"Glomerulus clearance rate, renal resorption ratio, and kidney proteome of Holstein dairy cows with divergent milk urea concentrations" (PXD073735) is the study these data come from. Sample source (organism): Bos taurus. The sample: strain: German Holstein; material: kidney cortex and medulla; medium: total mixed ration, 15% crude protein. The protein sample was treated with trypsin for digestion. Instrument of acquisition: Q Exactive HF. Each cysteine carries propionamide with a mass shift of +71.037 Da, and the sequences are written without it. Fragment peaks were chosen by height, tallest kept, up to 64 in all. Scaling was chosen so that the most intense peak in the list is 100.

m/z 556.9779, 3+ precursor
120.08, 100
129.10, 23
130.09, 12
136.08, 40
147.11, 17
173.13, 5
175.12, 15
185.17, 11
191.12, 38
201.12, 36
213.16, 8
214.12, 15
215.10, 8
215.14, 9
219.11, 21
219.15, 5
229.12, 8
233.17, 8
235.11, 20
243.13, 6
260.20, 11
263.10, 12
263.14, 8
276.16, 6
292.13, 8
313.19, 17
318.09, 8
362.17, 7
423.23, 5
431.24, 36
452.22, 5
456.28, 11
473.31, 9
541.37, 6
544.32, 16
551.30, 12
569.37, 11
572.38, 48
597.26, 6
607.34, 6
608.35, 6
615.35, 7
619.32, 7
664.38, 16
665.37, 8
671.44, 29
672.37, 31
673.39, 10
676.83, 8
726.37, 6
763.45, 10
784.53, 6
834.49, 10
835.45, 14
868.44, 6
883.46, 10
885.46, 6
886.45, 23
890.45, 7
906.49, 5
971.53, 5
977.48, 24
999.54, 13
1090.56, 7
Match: SHNIVLVAYGALGAQR
ID confidence: 99%
Calculated monoisotopic mass: 1667.9107 Da
Bond coverage: 10 of 15
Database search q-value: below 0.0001
From protein: Aldo-keto reductase family 1 member C3-like (LOC527068, Q3ZCA6)
Organism: Bos taurus
Identified fragments:
120.08, 100 (unknown)
129.10, 23 (unknown)
130.09, 12 (unknown)
136.08, 40 (immonium Y)
147.11, 17 (unknown)
173.13, 5 (unknown)
175.12, 15 (y1)
185.17, 11 (unknown)
191.12, 38 (unknown)
201.12, 36 (unknown)
213.16, 8 (unknown)
214.12, 15 (unknown)
215.10, 8 (unknown)
215.14, 9 (unknown)
219.11, 21 (unknown)
219.15, 5 (unknown)
229.12, 8 (unknown)
233.17, 8 (unknown)
235.11, 20 (unknown)
243.13, 6 (unknown)
260.20, 11 (unknown)
263.10, 12 (unknown)
263.14, 8 (unknown)
276.16, 6 (unknown)
292.13, 8 (int AYG)
313.19, 17 (int ALGA)
318.09, 8 (unknown)
362.17, 7 (unknown)
423.23, 5 (unknown)
431.24, 36 (y4)
452.22, 5 (b4)
456.28, 11 (unknown)
473.31, 9 (unknown)
541.37, 6 (unknown)
544.32, 16 (y5)
551.30, 12 (b5)
569.37, 11 (unknown)
572.38, 48 (unknown)
597.26, 6 (unknown)
607.34, 6 (unknown)
608.35, 6 (unknown)
615.35, 7 (y6)
619.32, 7 (unknown)
664.38, 16 (b6)
665.37, 8 (unknown)
671.44, 29 (unknown)
672.37, 31 (y7)
673.39, 10 (unknown)
676.83, 8 (unknown)
726.37, 6 (unknown)
763.45, 10 (b7)
784.53, 6 (unknown)
834.49, 10 (b8)
835.45, 14 (y8)
868.44, 6 (unknown)
883.46, 10 (unknown)
885.46, 6 (unknown)
886.45, 23 (unknown)
890.45, 7 (unknown)
906.49, 5 (y9)
971.53, 5 (unknown)
977.48, 24 (unknown)
999.54, 13 (unknown)
1090.56, 7 (unknown)